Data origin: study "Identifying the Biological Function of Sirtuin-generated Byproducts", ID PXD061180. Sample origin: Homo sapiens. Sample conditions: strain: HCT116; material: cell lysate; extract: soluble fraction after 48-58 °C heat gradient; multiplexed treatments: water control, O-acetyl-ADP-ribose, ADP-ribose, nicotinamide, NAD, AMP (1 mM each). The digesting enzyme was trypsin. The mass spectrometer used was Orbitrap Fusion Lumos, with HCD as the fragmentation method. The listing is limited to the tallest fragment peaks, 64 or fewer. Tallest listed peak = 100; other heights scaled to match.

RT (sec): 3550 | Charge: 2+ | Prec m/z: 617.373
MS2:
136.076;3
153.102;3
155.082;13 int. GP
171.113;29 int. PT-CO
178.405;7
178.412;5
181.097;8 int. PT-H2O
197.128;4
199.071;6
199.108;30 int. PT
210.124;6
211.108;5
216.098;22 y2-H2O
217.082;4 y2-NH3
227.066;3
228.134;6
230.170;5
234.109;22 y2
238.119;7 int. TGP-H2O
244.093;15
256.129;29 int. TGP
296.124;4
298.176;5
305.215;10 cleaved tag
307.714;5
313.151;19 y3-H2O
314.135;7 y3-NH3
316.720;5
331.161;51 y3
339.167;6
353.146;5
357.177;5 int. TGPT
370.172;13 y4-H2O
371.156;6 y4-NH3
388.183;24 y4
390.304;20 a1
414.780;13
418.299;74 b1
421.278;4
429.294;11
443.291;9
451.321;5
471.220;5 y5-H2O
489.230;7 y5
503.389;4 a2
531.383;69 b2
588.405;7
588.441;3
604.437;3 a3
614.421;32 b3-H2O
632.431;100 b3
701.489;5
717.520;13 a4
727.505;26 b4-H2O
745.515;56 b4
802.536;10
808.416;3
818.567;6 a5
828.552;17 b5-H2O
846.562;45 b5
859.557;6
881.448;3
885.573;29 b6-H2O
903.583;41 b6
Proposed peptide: (tmtpro)-IITLTGPTN - confident, 99%
Modified residues: a TMTpro tag on the N-terminus | Formula: C49[13C]7H97N11[15N]2O17 | Share of listed intensity explained: 83% | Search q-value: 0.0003 | Observed mass: 1232.731 Da | Peptide ends: one end was not made by the enzyme